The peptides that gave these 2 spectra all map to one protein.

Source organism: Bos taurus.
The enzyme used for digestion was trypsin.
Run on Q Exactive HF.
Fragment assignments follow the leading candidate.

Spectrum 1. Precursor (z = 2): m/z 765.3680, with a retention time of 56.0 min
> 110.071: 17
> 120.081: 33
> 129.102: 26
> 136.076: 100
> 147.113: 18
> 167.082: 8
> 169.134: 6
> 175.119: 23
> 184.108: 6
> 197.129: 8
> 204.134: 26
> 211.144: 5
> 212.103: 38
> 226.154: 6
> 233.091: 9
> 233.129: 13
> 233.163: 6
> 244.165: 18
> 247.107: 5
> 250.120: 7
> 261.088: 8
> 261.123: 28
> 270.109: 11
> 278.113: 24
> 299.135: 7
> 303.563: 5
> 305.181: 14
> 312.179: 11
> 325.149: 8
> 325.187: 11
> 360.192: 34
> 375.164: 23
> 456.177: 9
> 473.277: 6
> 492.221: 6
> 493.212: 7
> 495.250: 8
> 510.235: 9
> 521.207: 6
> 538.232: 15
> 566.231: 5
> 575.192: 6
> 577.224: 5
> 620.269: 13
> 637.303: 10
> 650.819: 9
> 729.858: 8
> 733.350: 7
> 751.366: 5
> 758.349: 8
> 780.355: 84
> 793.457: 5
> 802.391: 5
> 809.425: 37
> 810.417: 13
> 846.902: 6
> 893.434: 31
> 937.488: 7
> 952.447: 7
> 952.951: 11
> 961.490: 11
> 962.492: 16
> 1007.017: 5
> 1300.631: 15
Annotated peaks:
129.102 y1-H2O
136.076 immonium Y
147.113 y1
169.134 int. PV-CO
184.108 int. NP-CO
197.129 int. PV
204.134 y2
211.144 int. LP
212.103 int. NP
233.129 int. PY-CO
250.120 a2
261.088 b2-NH3
261.123 int. PY
278.113 b2
305.181 y3
325.187 int. PVQ
360.192 int. PYV
375.164 b3
456.177 y4
473.277 int. PYVL
510.235 a4
521.207 b4-NH3
538.232 b4
566.231 y5-H2O
620.269 b5-NH3
637.303 b5
733.350 b6-NH3
780.355 y7
893.434 y8
Best hit: YNPYVLPVQC(+47.98)TGK (confidence 0.90)

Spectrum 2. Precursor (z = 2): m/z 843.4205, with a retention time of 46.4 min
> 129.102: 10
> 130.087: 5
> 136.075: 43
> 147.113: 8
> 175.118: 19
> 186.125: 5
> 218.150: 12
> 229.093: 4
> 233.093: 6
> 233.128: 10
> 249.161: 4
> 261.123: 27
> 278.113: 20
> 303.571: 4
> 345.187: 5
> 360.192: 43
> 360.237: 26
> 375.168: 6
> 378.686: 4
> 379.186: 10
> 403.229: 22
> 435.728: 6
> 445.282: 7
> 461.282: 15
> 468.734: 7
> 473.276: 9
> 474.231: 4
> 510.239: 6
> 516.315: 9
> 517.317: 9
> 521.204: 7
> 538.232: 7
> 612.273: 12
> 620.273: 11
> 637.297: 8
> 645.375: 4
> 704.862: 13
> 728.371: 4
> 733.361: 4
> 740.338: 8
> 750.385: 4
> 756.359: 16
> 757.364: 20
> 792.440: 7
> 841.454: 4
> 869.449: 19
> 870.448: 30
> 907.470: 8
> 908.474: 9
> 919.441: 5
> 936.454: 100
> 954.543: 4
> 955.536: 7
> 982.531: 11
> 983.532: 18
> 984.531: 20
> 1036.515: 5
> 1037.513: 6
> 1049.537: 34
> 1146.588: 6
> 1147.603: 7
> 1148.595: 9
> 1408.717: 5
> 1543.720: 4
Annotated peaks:
136.075 immonium Y
175.118 y1
186.125 int. GK
233.128 int. PY-CO
261.123 int. PY
278.113 b2
360.192 int. PYV
360.237 y3
375.168 b3
461.282 y4
468.734 y8(2+)
473.276 int. PYVL
474.231 int. NPYV
521.204 b4-NH3
538.232 b4
612.273 y5
620.273 b5-NH3
637.297 b5
704.862 y12(2+)
733.361 b6-NH3
740.338 y6
750.385 b6
756.359 b13(2+)
919.441 y8-NH3
936.454 y8
1049.537 y9
1148.595 y10
1408.717 y12
Best hit: YNPYVLPVQC(+47.98)TGKR (confidence 0.90)

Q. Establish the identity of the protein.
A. Sodium/potassium-transporting ATPase subunit beta (ATP1B1, G3MWR4).

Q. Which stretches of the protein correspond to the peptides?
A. YNPYVLPVQCTGK (204-216), YNPYVLPVQCTGKR (204-217).

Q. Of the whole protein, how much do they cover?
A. Covered: 14 of 303 residues = 5%.